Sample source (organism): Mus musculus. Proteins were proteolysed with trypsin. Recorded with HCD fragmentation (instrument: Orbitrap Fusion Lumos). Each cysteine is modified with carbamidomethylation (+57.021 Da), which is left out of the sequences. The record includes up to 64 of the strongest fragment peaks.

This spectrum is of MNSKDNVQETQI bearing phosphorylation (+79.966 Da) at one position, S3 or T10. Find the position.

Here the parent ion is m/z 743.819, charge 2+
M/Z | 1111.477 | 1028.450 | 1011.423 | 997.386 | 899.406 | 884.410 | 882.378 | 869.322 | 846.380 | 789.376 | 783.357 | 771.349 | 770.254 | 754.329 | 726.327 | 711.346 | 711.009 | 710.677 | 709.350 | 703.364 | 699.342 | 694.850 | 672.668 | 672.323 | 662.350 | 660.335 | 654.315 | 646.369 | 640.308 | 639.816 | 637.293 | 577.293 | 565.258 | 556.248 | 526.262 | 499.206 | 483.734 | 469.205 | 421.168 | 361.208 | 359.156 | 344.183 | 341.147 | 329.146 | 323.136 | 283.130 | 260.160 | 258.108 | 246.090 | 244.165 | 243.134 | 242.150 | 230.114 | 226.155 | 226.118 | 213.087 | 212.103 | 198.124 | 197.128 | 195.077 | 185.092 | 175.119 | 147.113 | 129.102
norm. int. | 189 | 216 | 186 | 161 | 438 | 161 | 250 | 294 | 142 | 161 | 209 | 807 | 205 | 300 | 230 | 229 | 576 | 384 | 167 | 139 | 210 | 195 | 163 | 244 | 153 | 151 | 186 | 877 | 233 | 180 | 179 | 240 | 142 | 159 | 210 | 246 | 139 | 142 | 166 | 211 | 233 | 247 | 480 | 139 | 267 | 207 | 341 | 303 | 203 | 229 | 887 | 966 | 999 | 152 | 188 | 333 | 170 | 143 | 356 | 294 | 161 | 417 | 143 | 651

The modified site is S3, giving MNS(ph)KDNVQETQI. Localization to S3 is in line with y3 at 361.208, b6 at 770.254 and b7 at 869.322; localization to T10 is not.

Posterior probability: 99%
Ions assigned: y2 at 260.160, y3 at 361.208, b2 at 246.090, b6 at 770.254, b7 at 869.322, b8 at 997.386, y2-18 at 242.150, y2-17 at 243.134, y3-17 at 344.183, b7-98 at 771.349, b8-98 at 899.406, b9-98 at 1028.450, internal DNV at 329.146, internal QET-18 at 341.147, internal QET at 359.156